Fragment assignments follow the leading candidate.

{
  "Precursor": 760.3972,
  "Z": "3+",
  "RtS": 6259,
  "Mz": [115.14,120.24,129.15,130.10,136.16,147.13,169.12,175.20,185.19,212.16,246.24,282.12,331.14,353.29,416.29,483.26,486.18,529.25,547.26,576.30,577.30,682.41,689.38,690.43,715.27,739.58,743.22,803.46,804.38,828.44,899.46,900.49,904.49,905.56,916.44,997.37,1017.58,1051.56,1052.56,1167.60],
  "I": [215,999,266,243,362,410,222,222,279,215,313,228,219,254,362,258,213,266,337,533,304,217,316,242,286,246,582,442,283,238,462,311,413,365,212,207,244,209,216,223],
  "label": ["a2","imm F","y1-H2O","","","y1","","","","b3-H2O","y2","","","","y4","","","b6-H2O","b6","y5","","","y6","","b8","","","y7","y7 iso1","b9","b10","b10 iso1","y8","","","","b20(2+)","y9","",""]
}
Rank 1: AASLGM[Oxidation]PALAITDFTNLC[Carbamidomethyl]GLVK [very high]
Chemical formula: C100H167N25O31S2
Explained intensity: 57%
Bond coverage: 12 of 21
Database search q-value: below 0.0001

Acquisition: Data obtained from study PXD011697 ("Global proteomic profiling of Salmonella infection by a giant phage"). The sample was digested using trypsin. Data were collected on Orbitrap Fusion Lumos. The fragment scans are low resolution (about ±0.5 m/z).